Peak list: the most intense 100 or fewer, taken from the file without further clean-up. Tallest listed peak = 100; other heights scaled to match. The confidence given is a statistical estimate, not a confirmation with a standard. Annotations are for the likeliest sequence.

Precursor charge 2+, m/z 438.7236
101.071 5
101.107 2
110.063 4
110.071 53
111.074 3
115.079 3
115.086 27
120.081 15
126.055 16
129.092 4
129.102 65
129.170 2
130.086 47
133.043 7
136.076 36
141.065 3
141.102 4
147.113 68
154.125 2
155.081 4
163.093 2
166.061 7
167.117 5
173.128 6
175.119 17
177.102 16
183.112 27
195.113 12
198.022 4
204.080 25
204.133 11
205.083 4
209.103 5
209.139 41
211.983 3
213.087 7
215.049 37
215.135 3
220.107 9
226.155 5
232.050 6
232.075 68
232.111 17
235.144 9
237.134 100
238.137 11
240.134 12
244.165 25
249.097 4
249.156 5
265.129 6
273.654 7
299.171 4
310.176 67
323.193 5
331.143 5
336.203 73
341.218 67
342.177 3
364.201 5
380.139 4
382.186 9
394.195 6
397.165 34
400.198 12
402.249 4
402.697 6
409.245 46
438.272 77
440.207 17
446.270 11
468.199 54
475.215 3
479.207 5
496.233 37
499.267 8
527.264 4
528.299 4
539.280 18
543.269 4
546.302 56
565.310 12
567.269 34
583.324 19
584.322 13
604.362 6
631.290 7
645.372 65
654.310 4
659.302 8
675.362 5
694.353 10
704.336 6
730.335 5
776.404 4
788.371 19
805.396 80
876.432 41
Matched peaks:
* 101.107 = imm K
* 110.071 = imm H
* 111.074 = imm H iso1
* 129.102 = y1-H2O+
* 130.086 = y1-NH3+
* 133.043 = imm C(cam)
* 136.076 = imm Y
* 147.113 = y1+
* 204.080 = a2+
* 205.083 = a2+ iso1
* 209.139 = internal VH-CO
* 232.075 = b2+
* 237.134 = internal VH
* 238.137 = internal VH iso1
* 273.654 = y4++
* 310.176 = y2+
* 323.193 = y5++
* 331.143 = b3+
* 336.203 = internal VHV
* 397.165 = internal C(cam)VH
* 400.198 = internal HVY
* 409.245 = y3+
* 440.207 = a4+
* 468.199 = b4+
* 496.233 = internal C(cam)VHV
* 499.267 = internal VHVY
* 546.302 = y4+
* 567.269 = b5+
* 645.372 = y5+
* 730.335 = b6+
* 788.371 = y6-NH3+
* 805.396 = y6+
* 876.432 = precursor+
Top hit: AC(cam)VHVYK
ID confidence: 0.99
Competing matches: none close
Mods: carbamidomethylation on C2; Elemental formula: C39H61N11O10S; Intensity explained: 64%; Bond coverage: 6 of 6; Residues whose order the peaks leave open: none

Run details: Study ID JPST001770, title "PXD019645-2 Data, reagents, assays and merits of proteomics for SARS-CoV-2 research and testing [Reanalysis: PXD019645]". Cell line proteomes, deep-scale with peptide fractionation; LC-MS/MS on an Orbitrap Fusion Lumos; reanalysed with MaxQuant. Proteins were proteolysed with trypsin. Measurements were performed with Orbitrap Fusion Lumos as the instrument.